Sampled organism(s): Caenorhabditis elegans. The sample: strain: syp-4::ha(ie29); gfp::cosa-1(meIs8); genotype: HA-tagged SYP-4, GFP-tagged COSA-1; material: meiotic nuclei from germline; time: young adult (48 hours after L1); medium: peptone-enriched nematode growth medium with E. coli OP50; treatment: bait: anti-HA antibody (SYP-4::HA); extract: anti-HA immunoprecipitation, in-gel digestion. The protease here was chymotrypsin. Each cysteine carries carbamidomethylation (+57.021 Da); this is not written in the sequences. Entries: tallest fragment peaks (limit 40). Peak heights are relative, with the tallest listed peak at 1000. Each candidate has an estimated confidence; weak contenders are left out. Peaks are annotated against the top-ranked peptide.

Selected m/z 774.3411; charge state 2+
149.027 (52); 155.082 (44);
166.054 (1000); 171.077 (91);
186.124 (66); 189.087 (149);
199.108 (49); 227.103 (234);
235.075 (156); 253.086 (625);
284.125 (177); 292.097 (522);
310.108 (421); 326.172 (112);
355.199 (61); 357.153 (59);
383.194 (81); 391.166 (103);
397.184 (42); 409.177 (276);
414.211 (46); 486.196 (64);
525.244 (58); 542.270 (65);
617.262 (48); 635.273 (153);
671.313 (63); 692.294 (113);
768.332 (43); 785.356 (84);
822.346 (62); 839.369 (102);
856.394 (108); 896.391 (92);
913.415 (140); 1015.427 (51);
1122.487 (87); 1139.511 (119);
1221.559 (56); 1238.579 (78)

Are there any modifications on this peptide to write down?
Yes. Present: oxidation on M15.

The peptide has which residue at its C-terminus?
Methionine, i.e. M.

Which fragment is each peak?
166.054 -> y1+ +M[+15.9949] | 253.086 -> y2+ +S | 310.108 -> y3+ +G | 409.177 -> y4+ +V | 635.273 -> y6+ +PE | 692.294 -> y7+ +G | 186.124 -> b2+ +GK | 414.211 -> b4+ +NN | 542.270 -> b5+ +Q | 671.313 -> b6+ +E | 785.356 -> b7+ +N | 856.394 -> b8+ +A | 913.415 -> b9+ +G | 1139.511 -> b11+ +PE | 1238.579 -> b12+ +V | 189.087 -> y2-CH4SO+ | 235.075 -> y2-H2O+ | 292.097 -> y3-H2O+ | 391.166 -> y4-H2O+ | 617.262 -> y6-H2O+ | 397.184 -> b4-NH3+ | 525.244 -> b5-NH3+ | 768.332 -> b7-NH3+ | 839.369 -> b8-NH3+ | 896.391 -> b9-NH3+ | 1122.487 -> b11-NH3+ | 1221.559 -> b12-NH3+ | 155.082 -> int(GP) | 199.108 -> int(PE-CO) | 227.103 -> int(PE) | 284.125 -> int(GPE) | 326.172 -> int(PEV) | 357.153 -> int(NNQ) | 383.194 -> int(GPEV) | 486.196 -> int(NNQE)

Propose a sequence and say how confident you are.
1. GKNNQENAGPEVGSM[+15.9949] | 99%

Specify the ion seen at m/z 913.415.
The signal at m/z 913.415 is annotated b9+: the first 9 residues (GKNNQENAG), charge 1+.

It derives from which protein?
Nematode Specific Peptide family (nsph-2, Q94401), residues 238 to 252.

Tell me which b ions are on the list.
b2, b4, b5, b6, b7, b8, b9, b11 and b12.

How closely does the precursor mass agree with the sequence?
Since the calculated m/z is 774.3414, the error works out to -0.3 ppm.